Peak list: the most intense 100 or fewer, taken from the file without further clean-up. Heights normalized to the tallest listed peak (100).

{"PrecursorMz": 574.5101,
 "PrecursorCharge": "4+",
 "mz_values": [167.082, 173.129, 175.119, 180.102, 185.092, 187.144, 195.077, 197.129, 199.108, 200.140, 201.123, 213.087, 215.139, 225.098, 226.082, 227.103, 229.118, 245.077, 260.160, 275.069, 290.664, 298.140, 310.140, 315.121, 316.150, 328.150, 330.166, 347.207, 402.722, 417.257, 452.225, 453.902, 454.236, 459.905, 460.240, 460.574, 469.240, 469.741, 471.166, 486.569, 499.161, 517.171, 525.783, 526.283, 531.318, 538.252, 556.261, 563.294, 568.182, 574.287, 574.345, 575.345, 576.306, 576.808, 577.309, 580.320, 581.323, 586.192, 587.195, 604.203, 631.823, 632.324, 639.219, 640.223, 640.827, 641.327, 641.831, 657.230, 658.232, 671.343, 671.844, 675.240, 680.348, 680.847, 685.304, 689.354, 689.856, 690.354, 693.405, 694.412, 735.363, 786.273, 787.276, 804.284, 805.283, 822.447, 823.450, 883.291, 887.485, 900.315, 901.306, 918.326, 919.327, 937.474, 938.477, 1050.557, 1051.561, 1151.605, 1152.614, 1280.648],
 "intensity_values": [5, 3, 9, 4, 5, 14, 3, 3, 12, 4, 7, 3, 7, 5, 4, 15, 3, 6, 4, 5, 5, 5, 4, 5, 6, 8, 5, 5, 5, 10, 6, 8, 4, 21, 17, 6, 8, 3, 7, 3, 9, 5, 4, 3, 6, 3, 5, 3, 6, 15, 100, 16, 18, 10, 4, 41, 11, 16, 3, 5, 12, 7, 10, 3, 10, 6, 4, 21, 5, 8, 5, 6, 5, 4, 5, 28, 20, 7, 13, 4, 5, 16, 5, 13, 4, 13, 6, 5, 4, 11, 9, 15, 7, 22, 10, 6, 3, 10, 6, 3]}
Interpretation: EM[+15.9949]SH[+15.9949]SAENPETLDEIYNRK
How sure: weak
Peak identities: 187.144 is TL-CO internal | 197.129 is TL-H2O internal | 199.108 is PE-CO internal | 201.123 is LD-CO internal | 213.087 is b2-CH4SO+ | 215.139 is TL internal | 227.103 is PE internal | 229.118 is LD internal | 245.077 is DE internal | 290.664 is y4++ | 310.140 is PET-H2O internal | 328.150 is PET internal | 330.166 is TLD internal | 347.207 is y5++ | 402.722 is y6-H2O++ | 417.257 is y3+ | 459.905 is y11+++ | 460.240 is y11+++ 13C | 460.574 is y11+++ 13C2 | 469.240 is y7++ | 469.741 is y7++ 13C | 499.161 is b4-H2O+ | 517.171 is b4+ | 525.783 is y8++ | 526.283 is y8++ 13C | 556.261 is PETLD internal | 563.294 is y4-NH3+ | 576.306 is y9++ | 576.808 is y9++ 13C | 577.309 is y9++ 13C2 | 580.320 is y4+ | 581.323 is y4+ 13C | 586.192 is b5-H2O+ | 587.195 is b5-H2O+ 13C | 604.203 is b5+ | 631.823 is y10-H2O++ | 632.324 is y10-H2O++ 13C | 640.827 is y10++ | 641.327 is y10++ 13C | 641.831 is y10++ 13C2 | 657.230 is b6-H2O+ | 658.232 is b6-H2O+ 13C | 675.240 is b6+ | 680.348 is y11-H2O++ | 680.847 is y11-H2O++ 13C | 685.304 is PETLDE internal | 689.354 is y11++ | 689.856 is y11++ 13C | 690.354 is y11++ 13C2 | 693.405 is y5+ | 694.412 is y5+ 13C | 786.273 is b7-H2O+ | 787.276 is b7-H2O+ 13C | 804.284 is b7+ | 805.283 is b7+ 13C | 822.447 is y6+ | 823.450 is y6+ 13C | 900.315 is b8-H2O+ | 901.306 is b8-NH3+ | 918.326 is b8+ | 919.327 is b8+ 13C | 937.474 is y7+ | 938.477 is y7+ 13C | 1050.557 is y8+ | 1051.561 is y8+ 13C | 1151.605 is y9+ | 1152.614 is y9+ 13C | 1280.648 is y10+

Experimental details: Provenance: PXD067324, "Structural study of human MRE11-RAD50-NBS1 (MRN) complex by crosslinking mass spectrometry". Biological source: Homo sapiens. Sample details: material: purified recombinant MRN complex with ATM and DNA; strain: Expi293F (expression host); treatment: BS3 crosslinking with 80 bp dsDNA, ATP and ATM; extract: in-gel trypsin digest. Digestion: trypsin. Acquisition was done on Orbitrap Exploris 480. The software merged each recognised isotope cluster into one peak at charge 1.